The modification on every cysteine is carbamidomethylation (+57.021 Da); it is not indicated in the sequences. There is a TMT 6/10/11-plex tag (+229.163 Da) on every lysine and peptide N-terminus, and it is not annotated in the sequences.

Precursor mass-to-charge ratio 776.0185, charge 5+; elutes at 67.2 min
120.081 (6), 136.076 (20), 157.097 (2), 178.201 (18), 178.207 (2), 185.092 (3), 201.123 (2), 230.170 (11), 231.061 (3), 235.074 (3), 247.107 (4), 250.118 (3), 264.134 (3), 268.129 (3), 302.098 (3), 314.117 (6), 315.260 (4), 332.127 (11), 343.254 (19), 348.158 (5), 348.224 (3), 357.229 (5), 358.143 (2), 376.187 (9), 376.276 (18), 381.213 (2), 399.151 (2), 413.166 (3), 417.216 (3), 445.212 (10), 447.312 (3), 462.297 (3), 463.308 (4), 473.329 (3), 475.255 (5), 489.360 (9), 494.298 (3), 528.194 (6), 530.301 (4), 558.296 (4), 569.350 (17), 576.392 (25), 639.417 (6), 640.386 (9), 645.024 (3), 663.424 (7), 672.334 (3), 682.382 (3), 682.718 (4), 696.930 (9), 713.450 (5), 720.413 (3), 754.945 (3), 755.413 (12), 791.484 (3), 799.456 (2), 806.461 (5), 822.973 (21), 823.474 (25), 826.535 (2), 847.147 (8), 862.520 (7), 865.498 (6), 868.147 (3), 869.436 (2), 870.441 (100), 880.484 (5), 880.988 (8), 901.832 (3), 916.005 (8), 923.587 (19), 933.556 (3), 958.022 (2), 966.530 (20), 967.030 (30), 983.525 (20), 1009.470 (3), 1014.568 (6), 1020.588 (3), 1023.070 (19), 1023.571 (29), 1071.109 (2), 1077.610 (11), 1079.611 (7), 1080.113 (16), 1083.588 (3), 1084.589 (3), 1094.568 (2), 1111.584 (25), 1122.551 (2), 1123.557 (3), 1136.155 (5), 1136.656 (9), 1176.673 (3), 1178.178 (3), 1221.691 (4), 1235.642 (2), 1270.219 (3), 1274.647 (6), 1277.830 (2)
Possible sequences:
#1 LPEADDIQYPSM[Oxidation]LLLTADHDDRVVPLHSLK - 0.99
PTMs: oxidation on M12
Molecular formula: C167[13C]8H281N41[15N]2O53S
Mass error: +0.4 ppm
Share of listed intensity explained: 78%
Protein match: Prolyl endopeptidase (Prep, Q9QUR6)
Observed mass: 3875.056 Da
Assigned peaks: 376.276: y1 | 489.360: y2 | 576.392: y3 | 713.450: y4 | 357.229: y4^2 | 826.535: y5 | 923.587: y6 | 462.297: y6^2 | 1277.830: y9 | 639.417: y9^2 | 696.930: y10^2 | 822.973: y12^2 | 880.484: y13^2 | 916.005: y14^2 | 966.530: y15^2 | 1023.070: y16^2 | 682.382: y16^3 | 1079.611: y17^2 | 1136.155: y18^2 | 868.147: y21^3 | 343.254: b1 | 569.350: b3 | 640.386: b4 | 755.413: b5 | 870.441: b6 | 983.525: b7 | 1111.584: b8 | 1274.647: b9 | 348.224: y4-H2O^2 | 958.022: y15-NH3^2 | 1071.109: y17-NH3^2 | 315.260: a1 | 1083.588: a8 | 157.097: PS-CO internal | 185.092: PS internal | 201.123: SL internal | 231.061: DD internal | 235.074: SM[Oxidation] internal | 302.098: ADD internal | 314.117: PSM[Oxidation]-H2O internal | 332.127: PSM[Oxidation] internal | 348.158: YPS internal | 413.166: PEAD internal | 445.212: PSM[Oxidation]L internal | 528.194: PEADD internal | 558.296: PSM[Oxidation]LL internal | 136.076: imm. Y | 230.170: cleaved tag | 682.718: y16^3 M+1 | 823.474: y12^2 M+1 | 880.988: y13^2 M+1 | 967.030: y15^2 M+1 | 1023.571: y16^2 M+1 | 1080.113: y17^2 M+1 | 1084.589: a8 M+1 | 1136.656: y18^2 M+1

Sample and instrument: Species: Mus musculus. Conditions of this sample: run type: fraction series; material: liver; genotype: Hlcs floxed; time: 24 h fasted; tmt mix: eGFP-injected control and iCre-injected Hlcs liver knockout; fraction: 5. Peptides were produced with trypsin as the protease. Mass spectrometer Orbitrap Fusion Lumos, fragmentation HCD.